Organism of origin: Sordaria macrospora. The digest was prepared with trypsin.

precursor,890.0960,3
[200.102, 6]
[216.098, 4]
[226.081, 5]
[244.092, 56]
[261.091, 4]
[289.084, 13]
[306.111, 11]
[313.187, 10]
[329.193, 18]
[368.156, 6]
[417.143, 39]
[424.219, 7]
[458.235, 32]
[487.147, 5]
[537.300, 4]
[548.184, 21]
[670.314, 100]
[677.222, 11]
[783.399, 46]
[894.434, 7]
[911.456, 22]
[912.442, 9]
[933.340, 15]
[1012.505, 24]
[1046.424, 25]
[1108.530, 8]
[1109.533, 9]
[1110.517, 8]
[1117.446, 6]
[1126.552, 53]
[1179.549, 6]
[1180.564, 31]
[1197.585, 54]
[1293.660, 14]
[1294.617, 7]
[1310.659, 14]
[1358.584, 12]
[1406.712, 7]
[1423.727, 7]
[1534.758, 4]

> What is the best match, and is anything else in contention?
[Acetyl]-MDQMEQQLAQLLANTQLPDEGPR
ID confidence: very high
Alternative assignments: none found

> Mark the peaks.
  329.193 y3
  458.235 y4
  670.314 y6
  783.399 y7
  911.456 y8
  1012.505 y9
  1126.552 y10
  1197.585 y11
  1310.659 y12
  289.084 b2
  417.143 b3
  548.184 b4
  677.222 b5
  933.340 b7
  1046.424 b8
  1117.446 b9
  894.434 y8-17
  1108.530 y10-18
  1109.533 y10-17
  1180.564 y11-17
  1406.712 y13-17
  261.091 a2
  200.102 int. AQ
  216.098 int. NT
  244.092 int. DQ
  313.187 int. QLA

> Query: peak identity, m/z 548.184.
m/z 548.184 corresponds to b4, i.e. the first 4 residues (MDQM), charge 1+.

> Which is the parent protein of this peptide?
Importin N-terminal domain-containing protein (SMACR_04697, A0A8S8ZN91), residues 1 to 23.